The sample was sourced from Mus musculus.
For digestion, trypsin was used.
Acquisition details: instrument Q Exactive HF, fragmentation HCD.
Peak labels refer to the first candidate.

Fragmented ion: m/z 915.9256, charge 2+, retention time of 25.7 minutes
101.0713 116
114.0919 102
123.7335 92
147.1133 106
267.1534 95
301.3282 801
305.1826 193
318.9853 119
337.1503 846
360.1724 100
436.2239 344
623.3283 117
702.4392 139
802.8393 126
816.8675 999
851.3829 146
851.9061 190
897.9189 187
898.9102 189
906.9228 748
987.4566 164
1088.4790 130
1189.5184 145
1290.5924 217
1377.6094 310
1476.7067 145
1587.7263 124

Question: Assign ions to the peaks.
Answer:
m/z 147.1133: y1 +K
m/z 305.1826: y3 +GT
m/z 436.2239: y4 +M
m/z 987.4566: y8
m/z 1088.4790: y9 +T
m/z 1189.5184: y10 +T
m/z 1290.5924: y11 +T
m/z 1377.6094: y12 +S
m/z 1476.7067: y13 +V
m/z 1587.7263: y14-NH3
m/z 337.1503: b3-H2O
m/z 906.9228: precursor-H2O²⁺
m/z 101.0713: immonium Q

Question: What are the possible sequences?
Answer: EPQVSTTTHYNHMGTK (confident, 99%)

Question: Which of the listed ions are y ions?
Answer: y1, y3, y4, y8, y9, y10, y11, y12 and y13.